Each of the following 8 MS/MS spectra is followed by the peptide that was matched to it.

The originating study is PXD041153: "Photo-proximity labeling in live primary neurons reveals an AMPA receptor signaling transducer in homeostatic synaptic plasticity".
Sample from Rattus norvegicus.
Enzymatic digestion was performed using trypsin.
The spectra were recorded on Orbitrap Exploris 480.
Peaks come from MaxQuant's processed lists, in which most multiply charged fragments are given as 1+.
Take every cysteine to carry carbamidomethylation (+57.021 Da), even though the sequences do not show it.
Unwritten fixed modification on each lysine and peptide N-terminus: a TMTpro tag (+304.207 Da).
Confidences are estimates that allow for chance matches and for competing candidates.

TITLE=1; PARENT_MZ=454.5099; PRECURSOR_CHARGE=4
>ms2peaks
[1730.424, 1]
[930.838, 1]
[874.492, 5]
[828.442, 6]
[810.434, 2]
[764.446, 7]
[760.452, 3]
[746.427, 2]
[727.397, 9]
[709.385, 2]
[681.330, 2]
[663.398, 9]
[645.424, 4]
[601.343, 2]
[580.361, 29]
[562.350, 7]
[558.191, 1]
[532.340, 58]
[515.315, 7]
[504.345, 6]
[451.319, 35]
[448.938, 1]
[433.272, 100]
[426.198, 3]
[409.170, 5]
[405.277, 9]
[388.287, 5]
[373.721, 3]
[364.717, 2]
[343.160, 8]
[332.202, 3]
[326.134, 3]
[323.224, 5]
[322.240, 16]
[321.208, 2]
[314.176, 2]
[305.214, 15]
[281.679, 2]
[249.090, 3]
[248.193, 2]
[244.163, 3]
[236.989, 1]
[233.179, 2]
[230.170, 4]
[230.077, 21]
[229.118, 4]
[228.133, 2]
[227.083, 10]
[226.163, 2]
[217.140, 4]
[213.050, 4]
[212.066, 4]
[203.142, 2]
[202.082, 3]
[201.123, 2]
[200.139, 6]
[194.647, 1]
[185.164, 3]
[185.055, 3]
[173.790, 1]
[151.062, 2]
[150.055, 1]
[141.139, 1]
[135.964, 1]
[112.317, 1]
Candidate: QVLDNLTM(ox)EK (secure, 99%)
Molecular formula: C66[13C]14H137N15[15N]4O25S; Mass error: +0.0 ppm; Bonds covered: 9 of 9; Neutral mass: 1814.010 Da; Order not fixed by the main ion series: none
Ions assigned: 433.272 [b1], 532.340 [b2], 451.319 [y1], 580.361 [y2], 230.077 [int(DN)], 305.214 [intact tag], 663.398 [y3-CH4SO], 405.277 [a1], 727.397 [y3], 343.160 [int(LDN)], 562.350 [y2-H2O], 515.315 [b2-NH3], 764.446 [y4-CH4SO], 504.345 [a2], 828.442 [y4], 200.139 [int(NL-CO)], 874.492 [b5], 229.118 [int(LD)], 645.424 [b3], 249.090 [int(TM(ox))], 760.452 [b4], 202.082 [int(DN-CO)], 281.679 [y2-H2O++], 228.133 [int(NL)], 709.385 [y3-H2O], 201.123 [int(LD-CO)], 226.163 [y1++], 810.434 [y4-H2O]

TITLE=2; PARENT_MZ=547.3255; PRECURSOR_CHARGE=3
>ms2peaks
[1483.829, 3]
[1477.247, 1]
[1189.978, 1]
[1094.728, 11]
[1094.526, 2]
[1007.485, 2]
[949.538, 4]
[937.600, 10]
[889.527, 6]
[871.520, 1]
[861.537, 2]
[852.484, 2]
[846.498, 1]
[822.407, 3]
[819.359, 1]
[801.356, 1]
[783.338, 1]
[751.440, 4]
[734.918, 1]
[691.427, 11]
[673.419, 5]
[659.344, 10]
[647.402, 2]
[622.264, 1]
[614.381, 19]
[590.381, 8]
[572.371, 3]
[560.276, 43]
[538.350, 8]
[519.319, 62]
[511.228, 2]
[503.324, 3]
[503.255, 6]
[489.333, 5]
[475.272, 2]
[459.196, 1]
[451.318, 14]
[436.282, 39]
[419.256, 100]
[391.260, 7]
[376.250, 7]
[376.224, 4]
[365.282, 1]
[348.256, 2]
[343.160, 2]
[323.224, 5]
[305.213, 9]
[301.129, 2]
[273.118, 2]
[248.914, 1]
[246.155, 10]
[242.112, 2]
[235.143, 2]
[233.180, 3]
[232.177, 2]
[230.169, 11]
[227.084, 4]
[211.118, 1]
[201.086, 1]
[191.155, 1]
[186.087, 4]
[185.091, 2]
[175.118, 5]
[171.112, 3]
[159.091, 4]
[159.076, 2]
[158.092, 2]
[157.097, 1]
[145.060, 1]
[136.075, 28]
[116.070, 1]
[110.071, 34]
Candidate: ALTTPTHYK (secure, 99%)
Molecular formula: C63[13C]14H124N14[15N]4O20; Mass error: -2.7 ppm; Bonds covered: 8 of 8; Neutral mass: 1638.955 Da; Order not fixed by the main ion series: none
Ions assigned: 110.071 [immonium H], 136.075 [immonium Y], 614.381 [y2], 451.318 [y1], 691.427 [b4], 305.213 [intact tag], 590.381 [b3], 376.250 [b1], 889.527 [b6], 489.333 [b2], 673.419 [b4-H2O], 949.538 [y5], 751.440 [y3], 376.224 [y3++], 572.371 [b3-H2O], 852.484 [y4], 475.272 [y5++], 348.256 [a1], 861.537 [a6], 871.520 [b6-H2O]

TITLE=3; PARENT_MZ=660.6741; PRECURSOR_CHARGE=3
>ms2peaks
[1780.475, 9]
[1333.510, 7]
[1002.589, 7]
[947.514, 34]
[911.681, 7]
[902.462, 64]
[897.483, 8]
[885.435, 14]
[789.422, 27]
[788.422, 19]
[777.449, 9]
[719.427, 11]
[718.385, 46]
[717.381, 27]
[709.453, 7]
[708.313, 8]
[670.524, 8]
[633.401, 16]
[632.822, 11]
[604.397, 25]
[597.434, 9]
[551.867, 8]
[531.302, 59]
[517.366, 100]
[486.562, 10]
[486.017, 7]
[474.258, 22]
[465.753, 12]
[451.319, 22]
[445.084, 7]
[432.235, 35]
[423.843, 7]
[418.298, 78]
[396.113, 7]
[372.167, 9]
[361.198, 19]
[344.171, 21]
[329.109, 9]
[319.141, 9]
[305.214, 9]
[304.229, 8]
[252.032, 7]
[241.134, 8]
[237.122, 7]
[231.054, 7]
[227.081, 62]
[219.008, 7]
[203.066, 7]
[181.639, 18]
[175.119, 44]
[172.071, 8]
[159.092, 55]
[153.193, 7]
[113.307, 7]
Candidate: IVSDGNGMNAWVAWR (secure, 99%)
Molecular formula: C82[13C]7H135N23[15N]2O24S; Mass error: -0.2 ppm; Bonds covered: 12 of 14; Neutral mass: 1979.000 Da; Order not fixed by the main ion series: G5-G7
Ions assigned: 517.366 [b2], 418.298 [b1], 902.462 [y7], 531.302 [y4], 159.092 [immonium W], 175.119 [y1], 432.235 [y3], 947.514 [b7], 717.381 [y5], 604.397 [b3], 344.171 [y2-NH3], 788.422 [y6], 361.198 [y2], 885.435 [y7-NH3], 719.427 [b4], 372.167 [int(NAW)], 305.214 [intact tag], 172.071 [int(GN)], 203.066 [int(SD)]

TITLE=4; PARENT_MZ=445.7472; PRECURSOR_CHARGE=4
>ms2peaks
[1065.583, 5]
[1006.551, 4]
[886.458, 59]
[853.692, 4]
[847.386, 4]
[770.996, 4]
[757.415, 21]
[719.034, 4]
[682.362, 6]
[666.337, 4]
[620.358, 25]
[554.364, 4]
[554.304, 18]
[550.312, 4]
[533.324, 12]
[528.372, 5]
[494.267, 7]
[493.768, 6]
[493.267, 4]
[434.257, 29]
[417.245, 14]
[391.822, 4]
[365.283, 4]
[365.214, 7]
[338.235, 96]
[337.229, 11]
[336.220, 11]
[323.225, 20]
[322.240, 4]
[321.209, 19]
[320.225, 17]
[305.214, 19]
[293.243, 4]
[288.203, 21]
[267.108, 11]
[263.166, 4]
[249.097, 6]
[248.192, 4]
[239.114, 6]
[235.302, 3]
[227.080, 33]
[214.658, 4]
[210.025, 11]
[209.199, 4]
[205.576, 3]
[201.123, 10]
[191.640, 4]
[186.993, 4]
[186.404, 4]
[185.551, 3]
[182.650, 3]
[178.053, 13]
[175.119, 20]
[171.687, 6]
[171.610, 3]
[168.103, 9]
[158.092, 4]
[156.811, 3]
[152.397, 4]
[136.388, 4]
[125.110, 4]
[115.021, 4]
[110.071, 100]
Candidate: EVSHEVIQHELR (secure, 99%)
Molecular formula: C71[13C]7H127N21[15N]2O24; Mass error: -0.2 ppm; Bonds covered: 11 of 11; Neutral mass: 1778.960 Da; Order not fixed by the main ion series: none
Ions assigned: 110.071 [immonium H], 886.458 [b5], 434.257 [b1], 620.358 [b3], 288.203 [y2], 757.415 [b4], 175.119 [y1], 305.214 [intact tag], 554.304 [y4], 417.245 [y3], 533.324 [b2], 267.108 [int(HE)], 249.097 [int(HE-H2O)], 682.362 [y5], 239.114 [int(HE-CO)], 158.092 [y1-NH3], 493.267 [b6++]

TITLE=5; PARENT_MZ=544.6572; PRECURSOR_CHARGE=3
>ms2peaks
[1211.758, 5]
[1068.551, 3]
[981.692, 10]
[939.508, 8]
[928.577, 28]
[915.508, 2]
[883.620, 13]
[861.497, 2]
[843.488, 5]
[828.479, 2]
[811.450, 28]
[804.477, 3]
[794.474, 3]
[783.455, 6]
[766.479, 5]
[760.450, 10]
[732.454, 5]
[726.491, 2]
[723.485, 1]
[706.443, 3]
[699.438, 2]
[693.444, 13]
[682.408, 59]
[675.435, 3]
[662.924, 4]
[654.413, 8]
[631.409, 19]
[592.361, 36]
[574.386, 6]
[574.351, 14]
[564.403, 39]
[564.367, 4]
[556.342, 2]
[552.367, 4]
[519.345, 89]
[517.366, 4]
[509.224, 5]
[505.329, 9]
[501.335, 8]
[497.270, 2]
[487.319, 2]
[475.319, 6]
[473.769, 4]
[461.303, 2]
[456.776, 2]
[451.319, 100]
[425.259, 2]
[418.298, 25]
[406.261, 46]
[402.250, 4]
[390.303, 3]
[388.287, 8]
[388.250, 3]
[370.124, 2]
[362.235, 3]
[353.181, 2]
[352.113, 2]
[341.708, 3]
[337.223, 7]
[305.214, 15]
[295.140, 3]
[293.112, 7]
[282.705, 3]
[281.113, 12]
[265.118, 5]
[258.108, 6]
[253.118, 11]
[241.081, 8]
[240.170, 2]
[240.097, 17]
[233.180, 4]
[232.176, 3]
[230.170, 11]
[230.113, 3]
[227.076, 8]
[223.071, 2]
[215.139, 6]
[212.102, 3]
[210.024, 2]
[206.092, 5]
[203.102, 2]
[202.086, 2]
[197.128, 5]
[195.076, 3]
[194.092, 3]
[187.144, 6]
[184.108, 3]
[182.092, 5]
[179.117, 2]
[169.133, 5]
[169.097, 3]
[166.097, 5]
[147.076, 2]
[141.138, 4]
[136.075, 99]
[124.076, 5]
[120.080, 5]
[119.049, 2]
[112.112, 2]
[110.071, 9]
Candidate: TIYEQELK (secure, 99%)
Molecular formula: C62[13C]14H124N12[15N]4O22; Mass error: +4.3 ppm; Bonds covered: 7 of 7; Neutral mass: 1630.950 Da; Order not fixed by the main ion series: none
Ions assigned: 451.319 [y1], 136.075 [immonium Y], 519.345 [b2], 682.408 [b3], 406.261 [b1], 564.403 [y2], 811.450 [b4], 240.097 [int(EQ-H2O)], 305.214 [intact tag], 693.444 [y3], 939.508 [b5], 654.413 [a3], 501.335 [b2-H2O], 293.112 [int(YE)], 783.455 [a4], 258.108 [int(EQ)], 265.118 [int(YE-CO)], 402.250 [y4-H2O++], 675.435 [y3-H2O], 230.113 [int(EQ-CO)], 1068.551 [b6], 804.477 [y4-NH3], 282.705 [y2++]

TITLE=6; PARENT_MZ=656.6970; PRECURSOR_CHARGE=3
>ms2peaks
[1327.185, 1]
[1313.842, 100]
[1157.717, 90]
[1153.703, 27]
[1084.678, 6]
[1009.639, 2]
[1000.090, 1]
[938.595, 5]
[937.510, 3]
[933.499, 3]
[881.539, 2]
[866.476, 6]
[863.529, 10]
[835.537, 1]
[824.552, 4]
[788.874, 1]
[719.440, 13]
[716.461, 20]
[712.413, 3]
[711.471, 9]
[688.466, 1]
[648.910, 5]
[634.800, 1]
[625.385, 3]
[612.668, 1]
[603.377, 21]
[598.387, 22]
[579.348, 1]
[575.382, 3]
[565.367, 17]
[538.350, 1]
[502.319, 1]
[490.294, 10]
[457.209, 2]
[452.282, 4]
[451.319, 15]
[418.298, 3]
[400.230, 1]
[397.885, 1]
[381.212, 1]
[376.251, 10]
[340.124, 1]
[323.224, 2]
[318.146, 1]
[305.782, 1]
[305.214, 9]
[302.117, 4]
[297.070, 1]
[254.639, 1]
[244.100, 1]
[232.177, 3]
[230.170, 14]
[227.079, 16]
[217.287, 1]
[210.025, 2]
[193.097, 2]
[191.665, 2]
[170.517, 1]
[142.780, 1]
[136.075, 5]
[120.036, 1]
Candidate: FLPGM(ox)AVGYSSSK (probable, 90%)
Molecular formula: C77[13C]14H144N16[15N]4O25S; Mass error: +0.4 ppm; Bonds covered: 9 of 12; Neutral mass: 1967.069 Da; Order not fixed by the main ion series: P3-G4, V7-Y9
Ions assigned: 565.367 [b2], 451.319 [y1], 719.440 [b4], 305.214 [intact tag], 866.476 [b5], 136.075 [immonium Y], 452.282 [b1], 625.385 [y3], 712.413 [y4], 937.510 [b6], 538.350 [y2]

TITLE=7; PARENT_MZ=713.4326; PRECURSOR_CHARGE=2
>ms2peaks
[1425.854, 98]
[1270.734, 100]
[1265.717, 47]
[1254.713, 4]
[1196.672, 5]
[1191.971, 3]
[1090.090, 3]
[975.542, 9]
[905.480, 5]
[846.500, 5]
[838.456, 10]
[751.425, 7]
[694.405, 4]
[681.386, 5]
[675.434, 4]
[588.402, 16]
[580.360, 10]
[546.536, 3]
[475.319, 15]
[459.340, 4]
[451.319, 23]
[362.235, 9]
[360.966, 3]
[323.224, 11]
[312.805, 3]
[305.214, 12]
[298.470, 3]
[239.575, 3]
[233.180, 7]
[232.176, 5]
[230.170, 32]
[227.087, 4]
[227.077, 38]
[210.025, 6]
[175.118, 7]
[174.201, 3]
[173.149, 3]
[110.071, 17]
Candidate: GLLSGNEK (secure, 98%)
Molecular formula: C50[13C]14H110N12[15N]4O19; Mass error: +1.6 ppm; Bonds covered: 7 of 7; Neutral mass: 1424.851 Da; Order not fixed by the main ion series: none
Ions assigned: 1425.854 [precursor], 451.319 [y1], 588.402 [b3], 475.319 [b2], 305.214 [intact tag], 580.360 [y2], 838.456 [y5], 975.542 [b7], 362.235 [b1], 751.425 [y4], 846.500 [b6], 675.434 [b4], 694.405 [y3]

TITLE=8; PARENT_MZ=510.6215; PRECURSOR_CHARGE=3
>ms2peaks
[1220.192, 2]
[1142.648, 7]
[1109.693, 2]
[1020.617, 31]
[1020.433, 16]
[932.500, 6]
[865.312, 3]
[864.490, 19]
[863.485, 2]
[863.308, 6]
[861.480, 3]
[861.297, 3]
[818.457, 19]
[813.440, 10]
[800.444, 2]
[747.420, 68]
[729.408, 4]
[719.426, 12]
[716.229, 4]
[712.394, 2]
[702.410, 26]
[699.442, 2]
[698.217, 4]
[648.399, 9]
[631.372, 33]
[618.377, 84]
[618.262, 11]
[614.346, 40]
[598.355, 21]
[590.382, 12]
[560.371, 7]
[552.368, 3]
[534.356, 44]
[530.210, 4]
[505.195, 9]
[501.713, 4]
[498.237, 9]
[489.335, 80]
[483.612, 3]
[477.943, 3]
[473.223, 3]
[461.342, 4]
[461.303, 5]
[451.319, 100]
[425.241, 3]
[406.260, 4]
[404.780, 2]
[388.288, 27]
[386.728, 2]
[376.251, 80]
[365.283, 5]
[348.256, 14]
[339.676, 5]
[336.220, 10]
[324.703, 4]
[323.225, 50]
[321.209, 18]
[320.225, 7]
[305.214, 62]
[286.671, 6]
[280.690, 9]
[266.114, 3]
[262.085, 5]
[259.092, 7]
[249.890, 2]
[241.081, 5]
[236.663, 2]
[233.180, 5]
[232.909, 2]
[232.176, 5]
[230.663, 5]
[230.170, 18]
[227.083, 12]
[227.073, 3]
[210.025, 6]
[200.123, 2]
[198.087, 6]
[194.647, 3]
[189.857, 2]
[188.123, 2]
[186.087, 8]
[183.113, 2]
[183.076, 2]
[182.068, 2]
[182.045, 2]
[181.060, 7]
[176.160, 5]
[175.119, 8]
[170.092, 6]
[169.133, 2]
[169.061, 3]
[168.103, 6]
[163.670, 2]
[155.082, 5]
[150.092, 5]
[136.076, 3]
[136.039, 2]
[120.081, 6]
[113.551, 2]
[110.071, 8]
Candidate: ALEEANM(ox)K (secure, 99%)
Molecular formula: C53[13C]14H114N12[15N]4O21S; Mass error: +0.7 ppm; Bonds covered: 7 of 7; Neutral mass: 1528.843 Da; Order not fixed by the main ion series: none
Ions assigned: 451.319 [y1], 618.377 [b3], 376.251 [b1], 489.335 [b2], 747.420 [b4], 305.214 [intact tag], 534.356 [y2-CH4SO], 598.355 [y2], 818.457 [b5], 348.256 [a1], 590.382 [a3], 719.426 [a4], 648.399 [y3-CH4SO], 186.087 [int(AN)], 259.092 [int(EE)], 932.500 [b6], 262.085 [int(NM(ox))], 241.081 [int(EE-H2O)], 461.342 [a2], 729.408 [b4-H2O], 712.394 [y3], 800.444 [b5-H2O]